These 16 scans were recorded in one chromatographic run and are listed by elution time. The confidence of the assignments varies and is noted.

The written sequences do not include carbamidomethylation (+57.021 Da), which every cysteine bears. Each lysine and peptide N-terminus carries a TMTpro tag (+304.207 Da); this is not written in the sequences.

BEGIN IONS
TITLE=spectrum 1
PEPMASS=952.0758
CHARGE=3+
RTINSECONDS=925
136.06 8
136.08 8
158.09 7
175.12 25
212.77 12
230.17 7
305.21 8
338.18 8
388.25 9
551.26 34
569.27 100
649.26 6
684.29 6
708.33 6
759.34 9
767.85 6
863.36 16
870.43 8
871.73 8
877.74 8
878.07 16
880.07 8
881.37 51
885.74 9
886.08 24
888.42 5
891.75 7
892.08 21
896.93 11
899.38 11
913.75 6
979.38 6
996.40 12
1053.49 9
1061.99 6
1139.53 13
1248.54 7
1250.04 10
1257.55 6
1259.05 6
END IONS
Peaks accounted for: 175.12 [y1 +R]; 158.09 [y1-NH3]; 767.85 [y13-H3PO4^2]; 305.21 [cleaved tag]
Peptide call: M(ox)S(ph)DMLSRWFEEASEVAQS(ph)NR with an M+1 precursor
ID confidence: 0.20
Other contenders: M(ox)S(ph)DMLSRWFEEAS(ph)EVAQSNR with an M+1 precursor (prob. 0.15); M(ox)SDMLS(ph)RWFEEASEVAQS(ph)NR with an M+1 precursor (prob. 0.05); M(ox)SDMLSRWFEEAS(ph)EVAQS(ph)NR with an M+1 precursor (prob. 0.05)
Localization is not certain.
Precursor neutral mass: 2853.206 Da (M+1 peak)

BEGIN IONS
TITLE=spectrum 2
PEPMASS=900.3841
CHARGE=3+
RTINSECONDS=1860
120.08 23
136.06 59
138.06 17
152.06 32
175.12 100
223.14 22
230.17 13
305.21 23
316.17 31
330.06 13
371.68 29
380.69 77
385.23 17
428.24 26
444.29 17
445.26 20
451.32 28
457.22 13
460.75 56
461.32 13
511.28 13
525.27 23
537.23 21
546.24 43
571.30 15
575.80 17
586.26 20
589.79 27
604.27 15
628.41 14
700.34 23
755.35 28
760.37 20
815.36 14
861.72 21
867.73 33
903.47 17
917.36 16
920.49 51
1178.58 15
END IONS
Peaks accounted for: 175.12 [y1 +R]; 445.26 [y4 +GGR]; 223.14 [y4^2]; 316.17 [y6^2 +GE]; 760.37 [y7 +E]; 380.69 [y7^2]; 546.24 [y10^2 +SED]; 461.32 [b1 +R]; 920.49 [b5]; 460.75 [b5^2]; 525.27 [b6^2 +E]; 1178.58 [b7 +E]; 589.79 [b7^2]; 428.24 [y4-NH3]; 371.68 [y7-H2O^2]; 537.23 [y10-H2O^2]; 628.41 [b3-NH3]; 903.47 [b5-NH3]; 755.35 [b10-H3PO4^2]; 120.08 [immonium F]; 305.21 [cleaved tag]
Peptide call: RIACDEEFS(ph)DSEDEGEGGRR with an M+1 precursor
ID confidence: 0.80
Other contenders: RIACDEEFSDS(ph)EDEGEGGRR with an M+1 precursor (prob. 0.05)
Localization is not certain.
Protein's organism: Mus musculus
Precursor neutral mass: 2698.130 Da (M+1 peak)

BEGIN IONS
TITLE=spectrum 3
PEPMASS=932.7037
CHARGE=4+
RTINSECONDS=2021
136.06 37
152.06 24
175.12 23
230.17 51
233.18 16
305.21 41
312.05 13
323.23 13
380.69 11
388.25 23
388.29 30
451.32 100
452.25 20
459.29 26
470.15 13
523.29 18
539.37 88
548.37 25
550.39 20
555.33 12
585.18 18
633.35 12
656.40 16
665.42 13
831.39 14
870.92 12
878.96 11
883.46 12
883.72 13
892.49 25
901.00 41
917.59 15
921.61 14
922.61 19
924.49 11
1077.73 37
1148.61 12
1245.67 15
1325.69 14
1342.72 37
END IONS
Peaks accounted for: 451.32 [y1 +K]; 555.33 [y7^2]; 323.23 [b3^2 +ARL]; 1245.67 [b9]; 305.21 [cleaved tag]
Peptide call: ARLHGGFDSDCSEDGEALNGEPELDLTSK
ID confidence: 0.35
Other contenders: NHRYKMHTSTGGGFCDCGDTEAWK (prob. 0.20)
The fragments do not clearly separate these candidates.
Precursor neutral mass: 3726.786 Da

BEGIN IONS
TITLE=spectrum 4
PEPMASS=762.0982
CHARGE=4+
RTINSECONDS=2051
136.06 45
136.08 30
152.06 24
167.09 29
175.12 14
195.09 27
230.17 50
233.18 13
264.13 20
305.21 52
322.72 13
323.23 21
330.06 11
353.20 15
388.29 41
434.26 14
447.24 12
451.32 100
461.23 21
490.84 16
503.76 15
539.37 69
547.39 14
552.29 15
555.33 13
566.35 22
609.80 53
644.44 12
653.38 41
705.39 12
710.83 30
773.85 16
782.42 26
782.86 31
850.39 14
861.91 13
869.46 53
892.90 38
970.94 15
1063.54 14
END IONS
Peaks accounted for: 451.32 [y1 +K]; 566.35 [y2 +D]; 653.38 [y3 +S]; 782.42 [y4 +E]; 869.46 [y5 +S]; 503.76 [y6^2 +H]; 1063.54 [y7 +G]; 434.26 [b1 +E]; 705.39 [b3 +RD]; 353.20 [b3^2]; 461.23 [b5^2 +SE]; 552.29 [b7-H3PO4^2]; 609.80 [b8-H3PO4^2]; 710.83 [b10-H3PO4^2]; 782.86 [b12-H3PO4^2]; 892.90 [b14-H3PO4^2]; 970.94 [b16-H3PO4^2]; 167.09 [int GH-CO]; 195.09 [int GH]; 136.08 [immonium Y]; 305.21 [cleaved tag]
Peptide call: ERDSELS(ph)DSDSGYGVGHSESDK with an M+1 precursor
ID confidence: 0.95
Chemical formula: C109[13C]14H193N30[15N]4O53P
Intensity explained: 60%
Protein's organism: Mus musculus
Precursor neutral mass: 3044.364 Da (M+1 peak)

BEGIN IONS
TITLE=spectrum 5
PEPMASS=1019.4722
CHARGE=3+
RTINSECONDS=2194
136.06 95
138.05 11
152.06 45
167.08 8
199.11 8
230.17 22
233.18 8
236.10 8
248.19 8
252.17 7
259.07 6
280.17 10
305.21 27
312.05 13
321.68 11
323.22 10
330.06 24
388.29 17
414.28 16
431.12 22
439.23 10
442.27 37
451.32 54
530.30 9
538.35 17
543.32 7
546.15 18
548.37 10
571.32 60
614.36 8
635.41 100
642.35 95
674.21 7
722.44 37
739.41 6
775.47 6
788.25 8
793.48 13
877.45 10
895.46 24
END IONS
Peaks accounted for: 451.32 [y1 +K]; 538.35 [y2 +S]; 635.41 [y3 +P]; 722.44 [y4 +S]; 793.48 [y5 +A]; 442.27 [b1 +H]; 571.32 [b2 +E]; 642.35 [b3 +A]; 321.68 [b3^2]; 739.41 [b4 +P]; 775.47 [y5-H2O]; 895.46 [b6-H2O]; 414.28 [a1]; 543.32 [a2]; 614.36 [a3]; 305.21 [cleaved tag]
Peptide call: HEAPSSPLS(ph)GQPCGDDQN(deam)ASPSK with an M+1 precursor
ID confidence: 0.45
Other contenders: HEAPSS(ph)PLSGQPCGDDQNASPSK with an M+2 precursor (prob. 0.25); HEAPSSPLS(ph)GQPCGDDQ(deam)NASPSK with an M+1 precursor (prob. 0.05)
Precursor neutral mass: 3055.395 Da (M+1 peak)

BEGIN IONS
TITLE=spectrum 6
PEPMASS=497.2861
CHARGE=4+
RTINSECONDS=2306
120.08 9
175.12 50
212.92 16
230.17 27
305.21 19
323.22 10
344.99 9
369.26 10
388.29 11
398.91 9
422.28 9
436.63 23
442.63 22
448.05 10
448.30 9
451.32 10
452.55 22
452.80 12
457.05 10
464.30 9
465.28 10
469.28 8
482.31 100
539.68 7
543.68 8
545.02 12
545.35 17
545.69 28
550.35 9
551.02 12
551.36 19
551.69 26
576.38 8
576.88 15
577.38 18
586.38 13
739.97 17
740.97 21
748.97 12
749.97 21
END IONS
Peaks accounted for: 175.12 [y1 +R]; 482.31 [y4 +PPL]; 369.26 [b1^2 +K]; 464.30 [y4-H2O]; 465.28 [y4-NH3]; 305.21 [cleaved tag]
Peptide call: KS(ph)KS(ph)PPLR with an M+1 precursor
ID confidence: 0.45
Precursor neutral mass: 1985.115 Da (M+1 peak)

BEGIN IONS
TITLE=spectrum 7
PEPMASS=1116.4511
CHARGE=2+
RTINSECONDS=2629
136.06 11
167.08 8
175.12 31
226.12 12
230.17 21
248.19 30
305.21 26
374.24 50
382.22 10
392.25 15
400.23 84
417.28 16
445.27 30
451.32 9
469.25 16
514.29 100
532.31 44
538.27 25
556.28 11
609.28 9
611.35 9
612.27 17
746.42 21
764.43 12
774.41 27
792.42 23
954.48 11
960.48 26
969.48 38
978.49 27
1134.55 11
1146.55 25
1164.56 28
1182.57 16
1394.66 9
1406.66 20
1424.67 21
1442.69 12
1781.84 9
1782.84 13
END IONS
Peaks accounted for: 175.12 [y1 +R]; 400.23 [y3 +PQ]; 382.22 [y3-H2O]; 469.25 [y4-H3PO4]; 556.28 [y5-H3PO4]; 1164.56 [y10-H3PO4]; 1424.67 [y12-H3PO4]; 445.27 [b2-H3PO4]; 612.27 [b3-H3PO4]; 609.28 [int PTHCL]; 305.21 [cleaved tag]
Peptide call: S(ph)AS(ph)PYPTHCLSS(ph)PQR
ID confidence: 0.70
Other contenders: S(ph)ASPYPT(ph)HCLSS(ph)PQR (prob. 0.10)
Localization is not certain.
Precursor neutral mass: 2230.888 Da

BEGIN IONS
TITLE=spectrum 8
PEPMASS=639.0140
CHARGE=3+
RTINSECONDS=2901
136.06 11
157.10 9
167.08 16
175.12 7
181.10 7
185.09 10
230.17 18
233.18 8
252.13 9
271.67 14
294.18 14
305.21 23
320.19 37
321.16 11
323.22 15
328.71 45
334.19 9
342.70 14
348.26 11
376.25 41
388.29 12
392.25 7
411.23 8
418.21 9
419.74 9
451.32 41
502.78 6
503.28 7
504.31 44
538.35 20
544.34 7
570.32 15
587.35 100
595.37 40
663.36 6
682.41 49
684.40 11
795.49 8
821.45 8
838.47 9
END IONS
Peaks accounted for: 175.12 [y1 +R]; 587.35 [b3 +GPQ]; 684.40 [b4 +P]; 838.47 [b6 +PG]; 570.32 [b3-NH3]; 821.45 [b6-NH3]; 252.13 [int PPG]; 305.21 [cleaved tag]
Peptide call: GPQPPGTPPGPARPER
ID confidence: 0.55
Precursor neutral mass: 1914.020 Da

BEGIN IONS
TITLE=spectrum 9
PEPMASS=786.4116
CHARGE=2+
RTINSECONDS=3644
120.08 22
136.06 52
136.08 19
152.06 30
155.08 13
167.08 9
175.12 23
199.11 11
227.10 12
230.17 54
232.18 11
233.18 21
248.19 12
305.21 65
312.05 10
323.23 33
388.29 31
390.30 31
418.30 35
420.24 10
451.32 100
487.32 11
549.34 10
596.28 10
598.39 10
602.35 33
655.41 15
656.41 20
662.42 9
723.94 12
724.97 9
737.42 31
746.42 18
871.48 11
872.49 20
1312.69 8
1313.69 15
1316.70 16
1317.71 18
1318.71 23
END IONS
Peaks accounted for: 451.32 [y1 +K]; 598.39 [y2 +F]; 655.41 [y3 +G]; 871.48 [y5 +SE]; 418.30 [b1 +I]; 487.32 [b2-H3PO4]; 602.35 [b3-H3PO4]; 390.30 [a1]; 120.08 [immonium F]; 305.21 [cleaved tag]; 656.41 [y3 iso1]; 872.49 [y5 iso1]
Peptide call: IS(ph)DSEGFK with an M+1 precursor
ID confidence: 0.55
Precursor neutral mass: 1570.809 Da (M+1 peak)

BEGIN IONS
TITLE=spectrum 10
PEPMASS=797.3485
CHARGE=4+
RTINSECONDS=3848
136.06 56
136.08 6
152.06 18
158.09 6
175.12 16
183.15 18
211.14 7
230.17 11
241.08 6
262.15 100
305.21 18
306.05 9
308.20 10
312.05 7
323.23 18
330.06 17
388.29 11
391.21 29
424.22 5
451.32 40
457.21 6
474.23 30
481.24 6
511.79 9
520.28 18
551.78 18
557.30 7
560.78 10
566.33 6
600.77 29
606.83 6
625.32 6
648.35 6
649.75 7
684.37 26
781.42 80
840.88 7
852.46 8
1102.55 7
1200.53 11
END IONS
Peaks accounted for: 175.12 [y1 +R]; 262.15 [y2 +S]; 474.23 [y4 +PD]; 684.37 [y6 +PI]; 781.42 [y7 +P]; 391.21 [y7^2]; 852.46 [y8 +A]; 158.09 [y1-NH3]; 457.21 [y4-NH3]; 649.75 [b7-H3PO4^2]; 183.15 [int PI-CO]; 211.14 [int PI]; 308.20 [int PPI]; 424.22 [int PPSAA]; 481.24 [int PPSAAG]; 520.28 [int PPIPD]; 305.21 [cleaved tag]
Peptide call: S(ph)RS(ph)RS(ph)PT(ph)PPSAAGLGSNSAPPIPDSR
ID confidence: 0.30
Other contenders: SRSRS(ph)PT(ph)PPS(ph)AAGLGSNS(ph)APPIPDSR (prob. 0.05)
Localization is not certain.
Precursor neutral mass: 3185.365 Da

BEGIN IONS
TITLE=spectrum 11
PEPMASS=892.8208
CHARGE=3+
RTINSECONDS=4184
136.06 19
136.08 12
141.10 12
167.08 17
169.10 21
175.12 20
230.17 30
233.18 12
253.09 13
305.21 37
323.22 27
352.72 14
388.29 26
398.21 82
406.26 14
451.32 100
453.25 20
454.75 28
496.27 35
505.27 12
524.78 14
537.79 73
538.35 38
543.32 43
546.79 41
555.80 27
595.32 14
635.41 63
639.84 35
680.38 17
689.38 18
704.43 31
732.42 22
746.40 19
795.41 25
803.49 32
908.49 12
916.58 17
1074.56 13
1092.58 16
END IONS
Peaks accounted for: 451.32 [y1 +K]; 538.35 [y2 +S]; 635.41 [y3 +P]; 406.26 [b1 +T]; 543.32 [b2 +H]; 680.38 [b3 +H]; 795.41 [b4 +D]; 398.21 [b4^2]; 908.49 [b5 +L]; 454.75 [b5^2]; 505.27 [b6^2 +T]; 555.80 [b7^2 +T]; 639.84 [b9^2 +PA]; 689.38 [b10^2 +V]; 746.40 [b12^2 +GG]; 704.43 [y4-H3PO4]; 352.72 [y4-H3PO4^2]; 803.49 [y5-H3PO4]; 916.58 [y6-H3PO4]; 496.27 [b6-H2O^2]; 1092.58 [b7-H2O]; 546.79 [b7-H2O^2]; 595.32 [b8-H2O^2]; 141.10 [int PA-CO]; 169.10 [int PA]; 253.09 [int HD]; 453.25 [int PAVGGA]; 305.21 [cleaved tag]
Peptide call: THHDLTTPAVGGAVLVS(ph)PSK with an M+1 precursor
ID confidence: 0.99
Chemical formula: C103[13C]14H194N27[15N]4O37P
Intensity explained: 75%
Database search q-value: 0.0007
Protein's organism: Mus musculus
Precursor neutral mass: 2675.441 Da (M+1 peak)

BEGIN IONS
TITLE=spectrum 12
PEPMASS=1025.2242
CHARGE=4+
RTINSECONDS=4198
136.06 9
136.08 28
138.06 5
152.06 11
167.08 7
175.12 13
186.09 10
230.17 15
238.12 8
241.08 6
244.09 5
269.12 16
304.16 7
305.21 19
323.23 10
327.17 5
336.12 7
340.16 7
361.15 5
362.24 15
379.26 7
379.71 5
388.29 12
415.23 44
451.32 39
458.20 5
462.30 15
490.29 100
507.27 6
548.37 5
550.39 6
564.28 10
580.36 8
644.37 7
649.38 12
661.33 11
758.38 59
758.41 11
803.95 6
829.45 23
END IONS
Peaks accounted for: 175.12 [y1 +R]; 304.16 [y2 +E]; 564.28 [y4 +PY]; 661.33 [y5 +P]; 758.38 [y6 +P]; 362.24 [b1 +G]; 490.29 [b2 +Q]; 644.37 [b4 +PG]; 462.30 [a2]; 186.09 [int GQ]; 327.17 [int PSAA]; 336.12 [int YDG]; 136.08 [immonium Y]; 305.21 [cleaved tag]
Peptide call: GQPGSAYDGTGQPSAAYLSM(ox)SQGAVANANST(ph)PPPYER
ID confidence: 0.15
Other contenders: GQPGSAY(ph)DGTGQPSAAYLSM(ox)SQGAVANANSTPPPYER (prob. 0.10); GQPGS(ph)AYDGTGQPSAAYLSM(ox)SQGAVANANSTPPPYER (prob. 0.10); GQPGSAYDGTGQPSAAYLSM(ox)SQGAVANANS(ph)TPPPYER (prob. 0.05)
Localization is not certain.
Precursor neutral mass: 4096.868 Da

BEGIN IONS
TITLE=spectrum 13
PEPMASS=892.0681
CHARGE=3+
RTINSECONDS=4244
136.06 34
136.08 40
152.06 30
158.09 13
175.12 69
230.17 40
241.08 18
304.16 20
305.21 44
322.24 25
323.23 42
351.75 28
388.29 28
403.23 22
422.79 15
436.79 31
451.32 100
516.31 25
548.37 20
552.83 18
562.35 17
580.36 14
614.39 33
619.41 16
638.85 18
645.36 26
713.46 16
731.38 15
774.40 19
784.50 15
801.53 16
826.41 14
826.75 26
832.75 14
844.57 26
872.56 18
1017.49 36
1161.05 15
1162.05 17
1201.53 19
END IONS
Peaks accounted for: 175.12 [y1 +R]; 304.16 [y2 +E]; 403.23 [y3 +V]; 516.31 [y4 +L]; 645.36 [y5 +E]; 774.40 [y6 +E]; 1017.49 [y8 +NE]; 801.53 [b5]; 872.56 [b6 +A]; 436.79 [b6^2]; 158.09 [y1-NH3]; 1201.53 [y10-H3PO4]; 614.39 [b3-NH3]; 713.46 [b4-NH3]; 784.50 [b5-NH3]; 552.83 [b8-H3PO4^2]; 638.85 [b10-H3PO4^2]; 844.57 [a6]; 136.08 [immonium Y]; 305.21 [cleaved tag]
Peptide call: RGLVAAYS(ph)GDS(ph)DNEEELVER with an M+1 precursor
ID confidence: 0.98
Chemical formula: C99[13C]7H172N28[15N]2O46P2
Intensity explained: 50%
Protein's organism: Mus musculus
Precursor neutral mass: 2673.182 Da (M+1 peak)

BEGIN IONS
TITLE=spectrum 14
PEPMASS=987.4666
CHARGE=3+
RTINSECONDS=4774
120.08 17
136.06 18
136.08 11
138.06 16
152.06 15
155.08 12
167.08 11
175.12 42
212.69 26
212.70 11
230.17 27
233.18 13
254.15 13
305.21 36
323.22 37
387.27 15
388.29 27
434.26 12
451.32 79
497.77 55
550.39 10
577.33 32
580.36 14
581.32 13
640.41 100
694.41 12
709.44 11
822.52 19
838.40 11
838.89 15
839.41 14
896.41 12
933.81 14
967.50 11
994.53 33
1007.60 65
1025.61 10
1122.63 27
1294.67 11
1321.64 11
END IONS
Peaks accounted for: none
Peptide call: none found
Precursor neutral mass: 2959.378 Da

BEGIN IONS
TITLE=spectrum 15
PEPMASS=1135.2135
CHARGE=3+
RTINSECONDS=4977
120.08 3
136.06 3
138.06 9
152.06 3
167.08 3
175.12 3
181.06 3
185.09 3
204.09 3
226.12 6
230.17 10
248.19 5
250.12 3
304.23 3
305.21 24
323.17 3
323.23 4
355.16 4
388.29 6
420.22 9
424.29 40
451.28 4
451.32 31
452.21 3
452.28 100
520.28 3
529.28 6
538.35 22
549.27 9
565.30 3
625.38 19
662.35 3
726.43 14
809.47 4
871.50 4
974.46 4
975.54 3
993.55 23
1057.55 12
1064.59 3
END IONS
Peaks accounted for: 451.32 [y1 +K]; 538.35 [y2 +S]; 625.38 [y3 +S]; 726.43 [y4 +T]; 1057.55 [y7 +PSM(ox)]; 529.28 [y7^2]; 452.28 [b1 +F]; 871.50 [b5]; 809.47 [y5-CH4SO]; 993.55 [y7-CH4SO]; 520.28 [y7-H2O^2]; 1064.59 [y8-CH4SO]; 424.29 [a1]; 167.08 [int PS-H2O]; 185.09 [int PS]; 226.12 [int PQ]; 323.17 [int PPQ]; 355.16 [int PQE]; 420.22 [int PPPQ]; 452.21 [int PPQE]; 549.27 [int PPPQE]; 565.30 [int PPQEL]; 662.35 [int PPPQEL]; 120.08 [immonium F]; 305.21 [cleaved tag]
Peptide call: FPPPQELSQDSFGSQAS(ph)SAPSM(ox)TSSK with an M+1 precursor
ID confidence: 0.20
Other contenders: FPPPQELSQDSFGSQASS(ph)APSM(ox)TSSK with an M+1 precursor (prob. 0.20); FPPPQELS(ph)QDSFGSQASSAPSM(ox)TSSK with an M+1 precursor (prob. 0.20); FPPPQELSQDS(ph)FGSQASSAPSM(ox)TSSK with an M+1 precursor (prob. 0.15)
Localization is not certain.
Precursor neutral mass: 3402.619 Da (M+1 peak)

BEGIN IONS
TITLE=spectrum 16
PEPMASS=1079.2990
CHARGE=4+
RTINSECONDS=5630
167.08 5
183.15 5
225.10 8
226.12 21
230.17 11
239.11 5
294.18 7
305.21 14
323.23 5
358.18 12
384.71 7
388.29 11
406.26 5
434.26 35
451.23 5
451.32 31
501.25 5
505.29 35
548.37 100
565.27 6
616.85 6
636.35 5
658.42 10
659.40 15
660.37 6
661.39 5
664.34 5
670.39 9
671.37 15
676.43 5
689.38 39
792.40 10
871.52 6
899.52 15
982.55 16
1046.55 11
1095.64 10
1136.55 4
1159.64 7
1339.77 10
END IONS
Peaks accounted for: 451.32 [y1 +K]; 548.37 [y2 +P]; 676.43 [y3 +Q]; 1339.77 [y9]; 670.39 [y9^2]; 434.26 [b1 +E]; 505.29 [b2 +A]; 689.38 [b4 +PS]; 899.52 [b6 +PL]; 1046.55 [b7 +M(ox)]; 1159.64 [b8 +I]; 658.42 [y3-H2O]; 659.40 [y3-NH3]; 671.37 [b4-H2O]; 982.55 [b7-CH4SO]; 1095.64 [b8-CH4SO]; 406.26 [a1]; 661.39 [a4]; 871.52 [a6]; 226.12 [int PQ]; 239.11 [int TH]; 358.18 [int PLM(ox)]; 451.23 [int PPQQ]; 501.25 [int PQFQ]; 565.27 [int PPQQN]; 664.34 [int PPQQNV]; 305.21 [cleaved tag]
Peptide call: EAPSPLM(ox)IHS(ph)PQMPQFQSLTHQSPPQQNVQPK with an M+2 precursor
ID confidence: 0.50
Other contenders: EAPSPLM(ox)IHSPQMPQFQSLTHQS(ph)PPQQNVQPK with an M+2 precursor (prob. 0.25); EAPSPLM(ox)IHSPQMPQFQS(ph)LTHQSPPQQNVQPK with an M+2 precursor (prob. 0.05)
Localization is not certain.
Protein's organism: Mus musculus
Precursor neutral mass: 4313.167 Da (M+2 peak)

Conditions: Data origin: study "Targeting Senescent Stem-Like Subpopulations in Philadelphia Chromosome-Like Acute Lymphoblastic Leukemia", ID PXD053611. Species: Mus musculus. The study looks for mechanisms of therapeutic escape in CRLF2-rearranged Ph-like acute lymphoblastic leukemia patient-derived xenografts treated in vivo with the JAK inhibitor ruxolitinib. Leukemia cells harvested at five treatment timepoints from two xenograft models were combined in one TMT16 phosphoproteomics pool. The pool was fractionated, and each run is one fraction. Cells were lysed, digested, desalted and labelled with TMT16, then pooled. The pool was separated by high-pH HPLC into 40 fractions concatenated to 20. Phosphopeptides were enriched with TiO2 and analysed on a Q Exactive HF. Conditions of this sample: run type: fraction series; material: leukemia cells from xenograft; health: CRLF2-rearranged Ph-like B-cell acute lymphoblastic leukemia; treatment: ruxolitinib in vivo; extract: TiO2 phosphopeptide enrichment; mixed channels: ruxolitinib 0, 3, 7, 28, 56 days in two xenograft models; fraction: 7. The digest was prepared with trypsin. Acquisition details: instrument Q Exactive HF, fragmentation HCD.